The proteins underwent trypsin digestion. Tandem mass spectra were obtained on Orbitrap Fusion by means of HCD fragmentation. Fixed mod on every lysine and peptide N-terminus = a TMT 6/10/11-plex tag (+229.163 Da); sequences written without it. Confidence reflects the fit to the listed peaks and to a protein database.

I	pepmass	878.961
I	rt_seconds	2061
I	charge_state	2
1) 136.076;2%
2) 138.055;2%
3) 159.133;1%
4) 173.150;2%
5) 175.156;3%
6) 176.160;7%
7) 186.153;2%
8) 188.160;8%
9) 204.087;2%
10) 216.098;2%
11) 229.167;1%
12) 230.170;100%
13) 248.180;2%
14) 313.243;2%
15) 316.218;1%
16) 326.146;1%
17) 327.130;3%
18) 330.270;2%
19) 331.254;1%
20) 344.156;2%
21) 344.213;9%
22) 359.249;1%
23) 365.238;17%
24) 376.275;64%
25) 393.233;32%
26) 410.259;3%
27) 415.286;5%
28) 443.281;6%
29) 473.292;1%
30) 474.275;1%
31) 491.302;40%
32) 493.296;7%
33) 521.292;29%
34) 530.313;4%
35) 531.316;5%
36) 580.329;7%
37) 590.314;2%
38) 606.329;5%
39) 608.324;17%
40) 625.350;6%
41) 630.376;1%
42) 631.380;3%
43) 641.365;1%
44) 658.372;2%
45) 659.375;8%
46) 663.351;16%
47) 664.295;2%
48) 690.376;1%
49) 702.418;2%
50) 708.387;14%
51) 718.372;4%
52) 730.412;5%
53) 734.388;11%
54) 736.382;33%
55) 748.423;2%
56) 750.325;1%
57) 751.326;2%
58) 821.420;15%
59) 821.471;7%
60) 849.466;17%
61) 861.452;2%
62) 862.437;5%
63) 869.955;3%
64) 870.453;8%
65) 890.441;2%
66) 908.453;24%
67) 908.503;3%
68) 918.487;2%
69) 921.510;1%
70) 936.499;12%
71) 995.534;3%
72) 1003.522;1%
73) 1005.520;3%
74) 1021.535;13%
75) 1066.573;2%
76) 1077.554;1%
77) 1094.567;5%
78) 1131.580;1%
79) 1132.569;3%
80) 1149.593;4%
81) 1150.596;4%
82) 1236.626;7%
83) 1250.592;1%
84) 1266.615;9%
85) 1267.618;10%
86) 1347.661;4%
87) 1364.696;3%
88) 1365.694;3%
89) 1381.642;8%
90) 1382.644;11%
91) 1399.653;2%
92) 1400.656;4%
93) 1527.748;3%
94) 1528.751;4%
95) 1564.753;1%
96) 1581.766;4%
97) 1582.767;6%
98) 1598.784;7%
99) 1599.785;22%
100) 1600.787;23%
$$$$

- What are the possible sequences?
  YQSQLSSAGDDK, very high, 99%

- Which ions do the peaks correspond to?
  [(136.076, "imm(Y)"), (216.098, "int QS"), (230.170, "tag ion"), (326.146, "int QSQ-H2O"), (344.156, "int QSQ"), (359.249, "y1-NH3"), (365.238, "a1"), (376.275, "y1"), (393.233, "b1"), (473.292, "y2-H2O"), (474.275, "y2-NH3"), (491.302, "y2"), (493.296, "a2"), (521.292, "b2"), (580.329, "a3"), (590.314, "b3-H2O"), (606.329, "y3"), (608.324, "b3"), (663.351, "y4"), (708.387, "a4"), (718.372, "b4-H2O"), (734.388, "y5"), (736.382, "b4"), (821.420, "y6"), (821.471, "a5"), (849.466, "b5"), (869.955, "p-H2O^2"), (870.453, "p-NH3^2"), (890.441, "y7-H2O"), (908.453, "y7"), (908.503, "a6"), (918.487, "b6-H2O"), (936.499, "b6"), (1003.522, "y8-H2O"), (1005.520, "b7-H2O"), (1021.535, "y8"), (1066.573, "a8"), (1094.567, "b8"), (1131.580, "y9-H2O"), (1132.569, "y9-NH3"), (1149.593, "y9"), (1150.596, "y9+i"), (1236.626, "y10"), (1266.615, "b10"), (1267.618, "b10+i"), (1347.661, "y11-NH3"), (1364.696, "y11"), (1365.694, "y11+i"), (1381.642, "b11"), (1382.644, "b11+i")]